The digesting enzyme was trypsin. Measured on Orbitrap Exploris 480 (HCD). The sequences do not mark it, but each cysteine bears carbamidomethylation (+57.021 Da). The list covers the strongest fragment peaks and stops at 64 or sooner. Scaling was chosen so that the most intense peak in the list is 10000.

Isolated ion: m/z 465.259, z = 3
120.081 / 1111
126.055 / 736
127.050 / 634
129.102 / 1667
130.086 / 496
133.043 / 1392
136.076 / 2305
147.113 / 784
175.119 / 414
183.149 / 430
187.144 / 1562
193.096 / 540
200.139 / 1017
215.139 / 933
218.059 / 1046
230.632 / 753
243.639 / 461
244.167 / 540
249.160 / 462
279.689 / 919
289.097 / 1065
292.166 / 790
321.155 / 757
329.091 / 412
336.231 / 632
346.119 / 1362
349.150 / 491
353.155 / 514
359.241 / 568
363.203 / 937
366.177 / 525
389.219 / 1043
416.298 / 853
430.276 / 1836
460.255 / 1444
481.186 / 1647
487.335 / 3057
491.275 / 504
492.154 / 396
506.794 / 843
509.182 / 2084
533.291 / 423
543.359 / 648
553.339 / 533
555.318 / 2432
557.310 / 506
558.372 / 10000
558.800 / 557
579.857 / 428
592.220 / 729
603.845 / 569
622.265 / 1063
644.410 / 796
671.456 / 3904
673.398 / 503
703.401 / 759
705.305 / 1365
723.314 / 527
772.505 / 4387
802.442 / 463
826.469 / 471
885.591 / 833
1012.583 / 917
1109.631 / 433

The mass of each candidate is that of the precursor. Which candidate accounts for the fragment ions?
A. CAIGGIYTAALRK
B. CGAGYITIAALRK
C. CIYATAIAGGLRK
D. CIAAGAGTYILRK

CGAGYITIAALRK, candidate B.

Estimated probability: 0.99
Marked peaks: y5 at 558.37, y7 at 772.51, y6 at 671.46, y4 at 487.34, immonium Y at 136.08, b5 at 509.18, y1-H2O at 129.10, a5 at 481.19, int. IT-CO at 187.14, a1 at 133.04, b7-H2O at 705.31, b4 at 346.12, b3 at 289.10, b6 at 622.27, b2 at 218.06, y3-NH3^2+ at 200.14, int. IT at 215.14, y5^2+ at 279.69, y3 at 416.30, y8 at 885.59, y1 at 147.11, y6^2+ at 336.23, y10^2+ at 553.34, b7 at 723.31, y1-NH3 at 130.09, int. GAGY at 349.15, y11-H2O^2+ at 579.86